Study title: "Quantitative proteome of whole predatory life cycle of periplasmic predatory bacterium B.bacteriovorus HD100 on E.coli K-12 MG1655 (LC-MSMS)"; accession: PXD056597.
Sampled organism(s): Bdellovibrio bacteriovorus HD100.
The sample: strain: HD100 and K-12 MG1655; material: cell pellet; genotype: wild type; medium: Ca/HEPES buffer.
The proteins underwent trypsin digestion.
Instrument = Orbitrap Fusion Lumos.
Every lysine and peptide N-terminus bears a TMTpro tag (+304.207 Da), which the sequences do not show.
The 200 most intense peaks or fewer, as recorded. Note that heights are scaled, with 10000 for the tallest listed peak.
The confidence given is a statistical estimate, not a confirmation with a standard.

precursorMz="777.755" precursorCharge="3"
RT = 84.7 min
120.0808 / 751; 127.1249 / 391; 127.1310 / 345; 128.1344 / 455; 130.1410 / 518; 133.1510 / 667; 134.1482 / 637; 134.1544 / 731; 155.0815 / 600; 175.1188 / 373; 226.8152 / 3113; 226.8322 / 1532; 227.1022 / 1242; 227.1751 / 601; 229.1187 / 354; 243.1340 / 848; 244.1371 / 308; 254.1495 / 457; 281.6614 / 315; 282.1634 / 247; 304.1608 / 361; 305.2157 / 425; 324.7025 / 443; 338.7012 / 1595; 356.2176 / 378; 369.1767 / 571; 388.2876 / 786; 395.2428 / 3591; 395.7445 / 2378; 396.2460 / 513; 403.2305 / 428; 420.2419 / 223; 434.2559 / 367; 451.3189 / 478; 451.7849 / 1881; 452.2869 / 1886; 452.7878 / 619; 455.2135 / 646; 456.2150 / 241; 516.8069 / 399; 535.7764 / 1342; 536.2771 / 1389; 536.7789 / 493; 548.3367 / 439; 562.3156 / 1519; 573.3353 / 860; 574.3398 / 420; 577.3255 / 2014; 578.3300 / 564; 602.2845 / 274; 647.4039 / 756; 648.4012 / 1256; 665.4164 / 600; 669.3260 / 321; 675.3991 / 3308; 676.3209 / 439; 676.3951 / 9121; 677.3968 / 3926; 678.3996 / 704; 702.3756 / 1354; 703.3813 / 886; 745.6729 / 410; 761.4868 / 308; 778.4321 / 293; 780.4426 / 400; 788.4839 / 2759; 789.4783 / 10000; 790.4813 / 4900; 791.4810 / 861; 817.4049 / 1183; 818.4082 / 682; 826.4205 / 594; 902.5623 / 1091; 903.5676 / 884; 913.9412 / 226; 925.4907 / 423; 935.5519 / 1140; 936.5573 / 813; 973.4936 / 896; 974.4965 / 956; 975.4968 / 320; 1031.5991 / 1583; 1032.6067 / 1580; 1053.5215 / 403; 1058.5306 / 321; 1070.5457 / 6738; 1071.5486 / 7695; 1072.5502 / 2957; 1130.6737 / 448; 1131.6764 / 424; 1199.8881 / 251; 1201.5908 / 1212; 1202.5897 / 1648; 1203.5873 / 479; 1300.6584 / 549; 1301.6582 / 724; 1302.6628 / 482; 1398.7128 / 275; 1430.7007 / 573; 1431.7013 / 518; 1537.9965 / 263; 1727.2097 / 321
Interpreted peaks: y(1) +R = 175.1188; y(2) +E = 304.1608; y(3) +V = 403.2305; y(5) +AV = 573.3353; y(6) +E = 702.3756; y(7) +D = 817.4049; y(9) +GV = 973.4936; y(10) +P = 1070.5457; y(10)^2 = 535.7764; y(11) +M = 1201.5908; y(12) +V = 1300.6584; b(4) = 577.3255; b(5) +V = 676.3951; b(6) +L = 789.4783; b(7) +I = 902.5623; b(8) +E = 1031.5991; b(9) +V = 1130.6737; y(10)-NH3 = 1053.5215; a(5) = 648.4012; a(6) = 761.4868; PG internal = 155.0815; LI internal = 227.1751; EV internal = 229.1187; IE internal = 243.1340; PGV internal = 254.1495; LIE internal = 356.2176; PGVD internal = 369.1767; whole tag = 305.2157; reporter = 127.1249; reporter = 127.1310; reporter = 128.1344; reporter = 130.1410; reporter = 133.1510; reporter = 134.1482; reporter = 134.1544; IE internal iso1 = 244.1371; y(10)^2 iso1 = 536.2771; y(10)^2 iso2 = 536.7789; y(5) iso1 = 574.3398; b(4) iso1 = 578.3300; b(5) iso1 = 677.3968; b(5) iso2 = 678.3996; y(6) iso1 = 703.3813; b(6) iso1 = 790.4813; b(6) iso2 = 791.4810; y(7) iso1 = 818.4082; b(7) iso1 = 903.5676; y(9) iso1 = 974.4965; y(9) iso2 = 975.4968; b(8) iso1 = 1032.6067; y(10) iso1 = 1071.5486; y(10) iso2 = 1072.5502; b(9) iso1 = 1131.6764; y(11) iso1 = 1202.5897; y(11) iso2 = 1203.5873; y(12) iso1 = 1301.6582; y(12) iso2 = 1302.6628
Candidate peptides:
1. SAGGVLIEVMPGVDEAVVER - 99%
Chemical formula: C95[13C]7H172N24[15N]2O33S
Calculated monoisotopic mass: 2330.2476 Da